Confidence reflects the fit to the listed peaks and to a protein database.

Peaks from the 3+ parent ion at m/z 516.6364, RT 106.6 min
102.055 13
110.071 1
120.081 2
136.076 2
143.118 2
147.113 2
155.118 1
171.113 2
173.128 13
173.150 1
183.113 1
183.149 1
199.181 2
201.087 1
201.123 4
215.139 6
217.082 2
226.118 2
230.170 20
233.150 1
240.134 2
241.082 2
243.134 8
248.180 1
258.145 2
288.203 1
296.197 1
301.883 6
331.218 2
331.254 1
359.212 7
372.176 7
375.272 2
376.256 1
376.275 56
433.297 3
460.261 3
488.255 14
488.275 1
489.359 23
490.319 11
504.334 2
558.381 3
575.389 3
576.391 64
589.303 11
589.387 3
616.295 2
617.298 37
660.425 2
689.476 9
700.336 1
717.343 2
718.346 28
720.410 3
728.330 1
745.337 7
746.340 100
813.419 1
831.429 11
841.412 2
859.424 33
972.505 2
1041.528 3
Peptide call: [TMT6plex]-EEEELISLK[TMT6plex]
Confidence: 0.99
Molecular formula: C63[13C]8H120N12[15N]2O23 | Theoretical neutral mass: 1546.8860 Da | Intensity explained: 85% | Cleavages seen: 8 of 8 | From protein: Troponin T, cardiac muscle (Tnnt2, P50752) | Protein's organism: Mus musculus | Order not shown by the fragments: none
Assigned peaks:
102.055 13 immonium E
110.071 1 ?
120.081 2 ?
136.076 2 ?
143.118 2 ?
147.113 2 ?
155.118 1 ?
171.113 2 ?
173.128 13 int(IS-CO)
173.150 1 ?
183.113 1 int(IS-H2O)
183.149 1 ?
199.181 2 ?
201.087 1 ?
201.123 4 int(IS)
215.139 6 int(EL-CO)
217.082 2 ?
226.118 2 ?
230.170 20 whole tag
233.150 1 ?
240.134 2 ?
241.082 2 ?
243.134 8 int(EL)
248.180 1 ?
258.145 2 ?
288.203 1 ?
296.197 1 ?
301.883 6 ?
331.218 2 a1
331.254 1 ?
359.212 7 b1
372.176 7 int(EEL)
375.272 2 ?
376.256 1 ?
376.275 56 y1
433.297 3 ?
460.261 3 a2
488.255 14 b2
488.275 1 ?
489.359 23 y2
490.319 11 ?
504.334 2 ?
558.381 3 y3-H2O
575.389 3 ?
576.391 64 y3
589.303 11 a3
589.387 3 ?
616.295 2 ?
617.298 37 b3
660.425 2 ?
689.476 9 y4
700.336 1 ?
717.343 2 ?
718.346 28 a4
720.410 3 ?
728.330 1 b4-H2O
745.337 7 ?
746.340 100 b4
813.419 1 ?
831.429 11 a5
841.412 2 b5-H2O
859.424 33 b5
972.505 2 b6
1041.528 3 b7-H2O

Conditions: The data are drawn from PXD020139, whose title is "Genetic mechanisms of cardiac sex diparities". Species: Mus musculus. The sample: material: heart; mixed conditions: sexes and strains or genotypes in one TMT set; fraction: 3. The protease used was trypsin. Data were collected with HCD fragmentation on Q Exactive HF.